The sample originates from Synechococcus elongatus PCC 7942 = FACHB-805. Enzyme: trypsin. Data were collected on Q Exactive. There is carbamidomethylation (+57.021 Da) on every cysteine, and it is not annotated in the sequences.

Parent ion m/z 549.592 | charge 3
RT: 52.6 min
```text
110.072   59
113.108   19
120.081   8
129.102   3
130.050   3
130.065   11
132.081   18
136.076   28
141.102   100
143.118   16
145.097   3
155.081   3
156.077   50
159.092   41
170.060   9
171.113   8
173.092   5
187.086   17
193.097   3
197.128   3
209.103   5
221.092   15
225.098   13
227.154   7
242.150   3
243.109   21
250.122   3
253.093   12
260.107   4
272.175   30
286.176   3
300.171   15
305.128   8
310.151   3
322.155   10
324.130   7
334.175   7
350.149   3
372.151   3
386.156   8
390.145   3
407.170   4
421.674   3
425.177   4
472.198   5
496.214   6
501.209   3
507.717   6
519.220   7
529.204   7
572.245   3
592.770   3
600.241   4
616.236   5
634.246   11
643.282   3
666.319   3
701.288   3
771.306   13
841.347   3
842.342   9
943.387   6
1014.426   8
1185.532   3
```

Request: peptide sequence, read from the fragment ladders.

The precursor m/z of 549.592 at charge 3+ translates to a neutral mass of 1645.754 Da.

From a start of water plus a proton (19.018), the y ions read from the C-terminal end:
y1 156.077: +137.059 = H
y2 243.109: +87.032 = S
y3 372.151: +129.042 = E
y4 519.220: +147.069 = F
y5 634.246: +115.026 = D
y6 771.306: +137.060 = H
y7 842.342: +71.036 = A
y8 943.387: +101.045 = T
y9 1014.426: +71.039 = A
Taking the last y ion from MH+ leaves 632.34 = a gap (residues unknown)

Combined: [gap 632.34]ATAHDFESH. These steps give only the mass of each gap.

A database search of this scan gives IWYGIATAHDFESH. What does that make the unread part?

632.34 Da is IWYGI, whose residues add up to 632.332.
Peptide mass: 1645.753 Da (calculated).

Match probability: 0.98
Peak assignments:
m/z 156.08: y1
m/z 243.11: y2
m/z 372.15: y3
m/z 519.22: y4
m/z 634.25: y5
m/z 771.31: y6
m/z 386.16: y6 2+
m/z 842.34: y7
m/z 421.67: y7 2+
m/z 943.39: y8
m/z 472.20: y8 2+
m/z 1014.43: y9
m/z 507.72: y9 2+
m/z 592.77: y11 2+
m/z 300.17: b2
m/z 225.10: y2-H2O
m/z 501.21: y4-H2O
m/z 616.24: y5-H2O
m/z 272.18: a2
m/z 143.12: int(GI-CO)
m/z 145.10: int(AT-CO)
m/z 155.08: int(AT-H2O)
m/z 171.11: int(GI)
m/z 173.09: int(AT)
m/z 193.10: int(YG-CO)
m/z 209.10: int(AH)
m/z 221.09: int(YG)
m/z 242.15: int(GIA)
m/z 253.09: int(HD)
m/z 286.18: int(IAT)
m/z 310.15: int(TAH)
m/z 322.16: int(WY-CO)
m/z 324.13: int(AHD)
m/z 334.18: int(YGI)
m/z 350.15: int(WY)
m/z 407.17: int(WYG)
m/z 425.18: int(TAHD)
m/z 529.20: int(HDFE)
m/z 110.07: H immonium
m/z 120.08: F immonium
m/z 136.08: Y immonium
m/z 159.09: W immonium